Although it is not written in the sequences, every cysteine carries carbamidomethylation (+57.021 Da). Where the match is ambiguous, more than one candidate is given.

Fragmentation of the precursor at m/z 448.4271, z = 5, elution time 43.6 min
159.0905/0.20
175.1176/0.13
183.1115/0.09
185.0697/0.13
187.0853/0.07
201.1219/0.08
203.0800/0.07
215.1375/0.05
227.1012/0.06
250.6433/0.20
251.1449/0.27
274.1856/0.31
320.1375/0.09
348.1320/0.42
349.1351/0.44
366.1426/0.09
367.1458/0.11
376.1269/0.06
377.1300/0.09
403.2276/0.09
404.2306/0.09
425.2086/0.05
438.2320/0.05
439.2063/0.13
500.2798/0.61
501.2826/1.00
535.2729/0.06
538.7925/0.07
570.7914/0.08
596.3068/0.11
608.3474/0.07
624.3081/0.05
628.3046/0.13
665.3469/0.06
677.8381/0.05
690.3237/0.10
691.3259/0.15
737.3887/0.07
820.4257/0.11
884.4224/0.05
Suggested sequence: EKPTWLEVDAGKM[+15.9949]EGTFKR (0.90)
Share of listed intensity explained: 20%
Precursor neutral mass: 2237.099 Da
Labelled peaks: 159.0905 Imm-W; 175.1176 y1; 438.2320 b4-18; 535.2729 y9^2; 538.7925 y10-64^2; 570.7914 y10^2; 596.3068 y11-64^2; 608.3474 y5; 624.3081 b5-18; 628.3046 y11^2; 677.8381 y12^2; 737.3887 y6; 820.4257 y7-64; 884.4224 y7

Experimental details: Proteins were subjected to digestion with trypsin. These are HCD spectra acquired on Orbitrap Fusion Lumos.